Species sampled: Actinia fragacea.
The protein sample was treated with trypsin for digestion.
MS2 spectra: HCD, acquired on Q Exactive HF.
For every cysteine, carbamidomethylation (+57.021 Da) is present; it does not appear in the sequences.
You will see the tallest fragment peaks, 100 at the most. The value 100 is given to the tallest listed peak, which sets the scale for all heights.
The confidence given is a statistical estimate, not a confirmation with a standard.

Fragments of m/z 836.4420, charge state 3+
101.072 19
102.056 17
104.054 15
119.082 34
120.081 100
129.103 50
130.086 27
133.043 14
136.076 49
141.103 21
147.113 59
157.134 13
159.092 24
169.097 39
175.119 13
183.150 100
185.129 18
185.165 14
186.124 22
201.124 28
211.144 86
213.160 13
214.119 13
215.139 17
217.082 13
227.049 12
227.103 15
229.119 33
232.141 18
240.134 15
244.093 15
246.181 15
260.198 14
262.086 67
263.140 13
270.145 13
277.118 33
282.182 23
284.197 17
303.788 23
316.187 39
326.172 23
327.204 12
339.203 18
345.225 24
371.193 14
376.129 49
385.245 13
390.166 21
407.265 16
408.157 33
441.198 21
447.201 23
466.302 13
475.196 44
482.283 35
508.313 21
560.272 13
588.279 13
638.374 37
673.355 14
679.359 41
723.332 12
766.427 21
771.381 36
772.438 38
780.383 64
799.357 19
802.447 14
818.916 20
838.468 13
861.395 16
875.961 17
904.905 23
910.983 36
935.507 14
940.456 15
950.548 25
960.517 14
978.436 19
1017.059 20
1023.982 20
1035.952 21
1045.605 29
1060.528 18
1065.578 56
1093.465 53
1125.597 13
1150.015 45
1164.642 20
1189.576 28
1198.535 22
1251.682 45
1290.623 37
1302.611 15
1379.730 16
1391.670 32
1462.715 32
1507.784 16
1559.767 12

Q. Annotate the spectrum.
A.
175.119  y1
232.141  y2
345.225  y3
482.283  y4
638.374  y6
766.427  y7
950.548  y9
1065.578  y10
1164.642  y11
1251.682  y12
1379.730  y13
1507.784  y14
818.916  y15^2+
910.983  y17^2+
960.517  y18^2+
1017.059  y19^2+
262.086  b2
376.129  b3
475.196  b4
588.279  b5
447.201  a4
284.197  int(LVA)
327.204  int(NVL)
371.193  int(LEQ)
101.072  Imm-Q
102.056  Imm-E
133.043  Imm-C(cam)

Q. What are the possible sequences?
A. TCNVLVALEQQSVDIAQGVHLGR (confidence 99%)

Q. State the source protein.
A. S-adenosylmethionine synthase (LOC116303936, A0A6P8IT70, Actinia tenebrosa), residues 96 to 118.

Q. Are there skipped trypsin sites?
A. Count: 0.